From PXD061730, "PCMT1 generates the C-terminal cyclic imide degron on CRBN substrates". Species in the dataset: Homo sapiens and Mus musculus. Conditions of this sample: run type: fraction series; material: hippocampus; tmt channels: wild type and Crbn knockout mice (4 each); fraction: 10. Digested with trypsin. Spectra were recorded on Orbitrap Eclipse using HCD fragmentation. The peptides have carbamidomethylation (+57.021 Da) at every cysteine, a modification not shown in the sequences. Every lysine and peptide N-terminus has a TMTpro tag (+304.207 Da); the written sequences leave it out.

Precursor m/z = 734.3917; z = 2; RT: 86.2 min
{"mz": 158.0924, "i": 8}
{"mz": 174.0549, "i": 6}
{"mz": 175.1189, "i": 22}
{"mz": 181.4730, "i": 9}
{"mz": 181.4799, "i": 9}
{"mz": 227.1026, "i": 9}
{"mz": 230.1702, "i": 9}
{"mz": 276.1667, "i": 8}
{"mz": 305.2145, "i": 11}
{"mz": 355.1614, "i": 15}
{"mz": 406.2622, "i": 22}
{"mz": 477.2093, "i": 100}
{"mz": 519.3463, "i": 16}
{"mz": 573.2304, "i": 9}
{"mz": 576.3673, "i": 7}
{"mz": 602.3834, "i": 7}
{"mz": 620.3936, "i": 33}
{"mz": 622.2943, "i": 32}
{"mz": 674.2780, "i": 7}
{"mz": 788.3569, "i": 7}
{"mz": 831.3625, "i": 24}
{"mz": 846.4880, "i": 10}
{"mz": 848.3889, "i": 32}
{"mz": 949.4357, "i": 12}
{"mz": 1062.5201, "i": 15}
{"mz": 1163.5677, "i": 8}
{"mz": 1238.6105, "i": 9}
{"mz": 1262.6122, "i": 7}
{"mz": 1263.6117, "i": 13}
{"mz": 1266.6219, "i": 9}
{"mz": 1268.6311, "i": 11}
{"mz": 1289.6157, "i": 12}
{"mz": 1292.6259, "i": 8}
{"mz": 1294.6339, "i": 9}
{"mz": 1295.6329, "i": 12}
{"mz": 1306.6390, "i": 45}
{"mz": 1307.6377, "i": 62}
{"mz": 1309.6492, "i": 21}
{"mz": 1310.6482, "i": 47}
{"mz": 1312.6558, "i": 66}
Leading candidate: TLTPEQW[+31.9898]TR
Conf.: high
PTMs: dioxidation on W7
Elemental formula: C58[13C]7H103N15[15N]2O21
Backbone bonds with an ion: 6 of 8
Protein: BolA-like protein 2 (Bola2, Q8BGS2)
Organism: Mus musculus
Measured neutral mass: 1466.769 Da
Peak assignments: 477.21: y3-17, 620.39: b3, 622.29: y4, 848.39: y6, 831.36: y6-17, 175.12: y1, 406.26: b1, 519.35: b2, 355.16: int. PEQ, 1062.52: y8, 949.44: y7, 305.21: tag ion, 846.49: b5, 573.23: int. PEQW[+31.9898], 227.10: int. PE, 276.17: y2, 158.09: y1-17, 602.38: b3-18, 674.28: int. PEQW[+31.9898]T